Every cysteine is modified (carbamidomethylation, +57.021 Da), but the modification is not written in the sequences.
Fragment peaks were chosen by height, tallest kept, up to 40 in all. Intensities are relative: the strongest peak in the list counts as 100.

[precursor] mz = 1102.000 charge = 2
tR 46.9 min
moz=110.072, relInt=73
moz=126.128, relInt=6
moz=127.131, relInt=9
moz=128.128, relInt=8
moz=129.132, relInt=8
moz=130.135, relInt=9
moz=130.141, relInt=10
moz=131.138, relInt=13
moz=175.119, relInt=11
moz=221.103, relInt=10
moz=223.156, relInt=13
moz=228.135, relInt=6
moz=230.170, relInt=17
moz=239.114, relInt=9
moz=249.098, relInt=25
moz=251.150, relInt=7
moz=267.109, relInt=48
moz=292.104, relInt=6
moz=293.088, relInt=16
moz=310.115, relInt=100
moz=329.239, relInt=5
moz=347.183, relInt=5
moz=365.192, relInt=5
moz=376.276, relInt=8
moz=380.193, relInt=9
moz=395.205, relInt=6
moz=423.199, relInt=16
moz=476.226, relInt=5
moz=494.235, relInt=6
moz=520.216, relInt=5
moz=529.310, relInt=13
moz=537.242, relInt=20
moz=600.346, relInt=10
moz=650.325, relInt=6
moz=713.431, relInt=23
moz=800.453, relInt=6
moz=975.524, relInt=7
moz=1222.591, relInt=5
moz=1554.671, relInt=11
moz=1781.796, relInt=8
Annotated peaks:
- 175.119: y(1)
- 529.310: y(5)
- 600.346: y(6)
- 713.431: y(7)
- 975.524: y(9)
- 310.115: b(2)
- 423.199: b(3)
- 537.242: b(4)
- 650.325: b(5)
- 292.104: b(2)-H2O
- 520.216: b(4)-NH3
- 395.205: a(3)
- 223.156: int. HI-CO
- 228.135: int. IN
- 251.150: int. HI
- 365.192: int. HIN
- 110.072: immonium H
Sequence: [Carbamyl]-EHINLGCDMDFDIAGPSIR (prob. 0.99)
Mods: carbamylation on the N-terminus
Formula: C92H143N27O32S2
Monoisotopic mass: 2201.9834 Da
Backbone bonds with an ion: 9 of 18
From protein: Non-selective voltage-gated ion channel VDAC1 (VDAC1, P21796)
Taxon: Homo sapiens
Measured neutral mass: 2201.985 Da
Stretches of unproven order: E1-H2, G6-D10, F11-D12, G15-I18

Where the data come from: Organism(s): Homo sapiens. Human lung cancer cell line U1810 was transfected with a miR-372-3p mimic (AAGUGC seed motif) or a control siRNA, in biological triplicate. Proteome changes were measured by TMT-10plex labelling with HiRIEF fractionation to find targets of AAGUGC-microRNAs. Recorded for this sample: strain: U1810; material: lung cancer cell line cells; time: 32 h after transfection; method: TMT-10plex, HiRIEF, Q Exactive. Proteins were digested with trypsin. Fragmentation was carried out by HCD.